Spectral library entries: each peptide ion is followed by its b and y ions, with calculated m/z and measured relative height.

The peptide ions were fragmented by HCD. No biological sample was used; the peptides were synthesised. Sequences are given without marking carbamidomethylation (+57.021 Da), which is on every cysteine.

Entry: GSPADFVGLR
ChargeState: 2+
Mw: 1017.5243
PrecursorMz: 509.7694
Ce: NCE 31
masses: [874.478, 777.425, 706.388, 591.361, 575.246, 481.259, 444.293, 437.743, 428.178, 345.224, 313.151, 288.203, 242.114, 175.119, 145.061]
heights: [21, 48, 56, 23, 1, 1, 13, 100, 1, 15, 1, 1, 1, 5, 5]
assignment: ["y8", "y7", "y6", "y5", "b6", "y9++", "y4", "y8++", "b5", "y3", "b4", "y2", "b3", "y1", "b2"]

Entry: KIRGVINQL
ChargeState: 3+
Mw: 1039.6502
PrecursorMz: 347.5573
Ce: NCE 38
masses: [781.504, 667.461, 554.377, 455.309, 398.287, 391.256, 334.234, 277.692, 242.186, 228.158, 199.647, 132.102]
heights: [18, 36, 100, 22, 63, 8, 21, 63, 2, 10, 5, 63]
assignment: ["b7", "b6", "b5", "b4", "b3", "b7++", "b6++", "b5++", "b2", "b4++", "b3++", "y1"]

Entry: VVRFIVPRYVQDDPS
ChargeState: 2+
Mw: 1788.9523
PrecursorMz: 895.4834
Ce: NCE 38
masses: [1435.722, 1288.653, 1175.569, 1076.501, 794.436, 736.922, 714.466, 679.409, 615.398, 565.845, 502.314, 484.314, 355.245, 318.130, 203.103, 199.144]
heights: [3, 3, 3, 5, 100, 48, 23, 5, 9, 2, 4, 9, 14, 2, 20, 10]
assignment: ["y12", "y11", "y10", "y9", "b13++", "b12++", "b6", "b11++", "b5", "b9++", "b4", "b8++", "b3", "y3", "y2", "b2"]

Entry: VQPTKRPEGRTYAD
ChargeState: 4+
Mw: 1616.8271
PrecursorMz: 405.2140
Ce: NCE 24
masses: [695.857, 647.331, 596.807, 532.760, 506.927, 495.604, 471.925, 464.241, 431.890, 417.570, 228.134, 205.082, 134.045]
heights: [2, 15, 6, 2, 2, 98, 55, 63, 1, 6, 79, 10, 100]
assignment: ["y12++", "y11++", "y10++", "y9++", "y13+++", "b13+++", "b12+++", "y12+++", "y11+++", "b11+++", "b2", "y2", "y1"]

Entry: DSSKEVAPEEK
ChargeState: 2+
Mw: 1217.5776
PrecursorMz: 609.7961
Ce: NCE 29
masses: [1072.479, 1016.526, 943.437, 801.399, 717.341, 672.356, 646.304, 573.288, 552.283, 547.236, 508.767, 502.251, 418.193, 276.155, 203.066, 147.113]
heights: [26, 12, 32, 98, 55, 65, 33, 70, 70, 34, 44, 100, 5, 71, 6, 40]
assignment: ["b10", "y9", "b9", "y7", "b7", "y6", "b6", "y5", "y10++", "b5", "y9++", "y4", "b4", "y2", "b2", "y1"]

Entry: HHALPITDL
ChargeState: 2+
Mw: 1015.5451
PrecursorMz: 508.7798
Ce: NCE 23
masses: [885.458, 770.431, 671.397, 669.383, 558.313, 556.299, 459.246, 443.233, 385.719, 348.177, 346.162, 335.195, 278.653, 275.125, 247.129, 132.102]
heights: [55, 51, 3, 100, 41, 4, 99, 79, 24, 41, 8, 18, 31, 16, 71, 30]
assignment: ["b8", "b7", "y6", "b6", "y5", "b5", "b4", "b8++", "b7++", "y3", "b3", "b6++", "b5++", "b2", "y2", "y1"]

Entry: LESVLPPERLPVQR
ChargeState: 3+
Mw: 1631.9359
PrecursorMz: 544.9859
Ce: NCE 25
masses: [760.433, 695.912, 652.396, 602.862, 546.320, 542.318, 511.287, 499.299, 497.793, 429.234, 402.246, 384.746, 330.166, 243.134, 175.119]
heights: [13, 100, 9, 22, 45, 1, 1, 1, 1, 2, 1, 1, 3, 18, 1]
assignment: ["y13++", "y12++", "y11++", "y10++", "y9++", "b5", "b9++", "y4", "y8++", "b4", "y3", "y6++", "b3", "b2", "y1"]

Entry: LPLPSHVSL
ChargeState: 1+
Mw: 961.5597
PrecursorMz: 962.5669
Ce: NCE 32
masses: [849.483, 831.472, 752.430, 744.440, 645.372, 639.346, 542.293, 508.313, 455.261, 421.281, 324.228, 211.144]
heights: [20, 12, 11, 51, 32, 100, 4, 2, 24, 5, 6, 15]
assignment: ["y8", "b8", "y7", "b7", "b6", "y6", "y5", "b5", "y4", "b4", "b3", "b2"]

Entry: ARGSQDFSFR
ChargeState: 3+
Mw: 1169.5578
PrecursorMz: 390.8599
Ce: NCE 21
masses: [762.353, 671.315, 615.284, 556.288, 500.258, 425.196, 409.219, 381.680, 372.199, 336.161, 322.187, 308.146, 285.167, 278.648, 250.632, 228.146, 205.113, 186.603, 175.119]
heights: [2, 26, 56, 38, 15, 2, 100, 3, 10, 1, 26, 16, 1, 10, 6, 2, 3, 1, 5]
assignment: ["b7", "y5", "b6", "y4", "b5", "b8++", "y3", "b7++", "b4", "y5++", "y2", "b6++", "b3", "y4++", "b5++", "b2", "y3++", "b4++", "y1"]

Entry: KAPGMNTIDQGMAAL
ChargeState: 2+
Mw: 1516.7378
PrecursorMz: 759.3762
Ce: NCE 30
masses: [1386.650, 1318.613, 1315.613, 1244.576, 1113.536, 1056.514, 818.408, 813.429, 700.345, 658.310, 622.792, 557.271, 528.761, 485.254, 405.217, 274.176, 203.139, 200.139, 132.102]
heights: [8, 15, 11, 29, 64, 16, 17, 25, 20, 42, 54, 100, 10, 12, 7, 18, 53, 62, 46]
assignment: ["b14", "y13", "b13", "b12", "b11", "b10", "y8", "b8", "b7", "b13++", "b12++", "b11++", "b10++", "b5", "y4", "y3", "y2", "b2", "y1"]

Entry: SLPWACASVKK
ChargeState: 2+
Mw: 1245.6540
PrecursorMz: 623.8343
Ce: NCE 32
masses: [1046.545, 949.492, 763.413, 692.376, 580.318, 532.345, 523.776, 475.250, 461.308, 374.276, 298.176, 275.208, 201.123, 147.113]
heights: [25, 19, 35, 10, 1, 3, 100, 5, 2, 1, 1, 5, 6, 6]
assignment: ["y9", "y8", "y7", "y6", "y10++", "y5", "y9++", "y8++", "y4", "y3", "b3", "y2", "b2", "y1"]

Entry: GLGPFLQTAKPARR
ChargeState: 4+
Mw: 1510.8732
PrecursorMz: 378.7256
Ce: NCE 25
masses: [1013.578, 799.490, 698.442, 642.880, 627.405, 594.354, 585.340, 520.820, 499.310, 472.255, 464.278, 447.930, 428.923, 400.248, 396.572, 349.725, 347.549, 331.220, 314.206, 309.854, 250.159, 228.134, 175.119, 171.113]
heights: [1, 1, 1, 2, 1, 100, 4, 76, 6, 1, 57, 41, 42, 26, 12, 5, 4, 1, 3, 1, 4, 3, 6, 19]
assignment: ["b10", "y7", "y6", "y11++", "y5", "y10++", "b6", "y9++", "y4", "b5", "y8++", "y12+++", "y11+++", "y7++", "y10+++", "y6++", "y9+++", "y2", "y5++", "y8+++", "y4++", "b3", "y1", "b2"]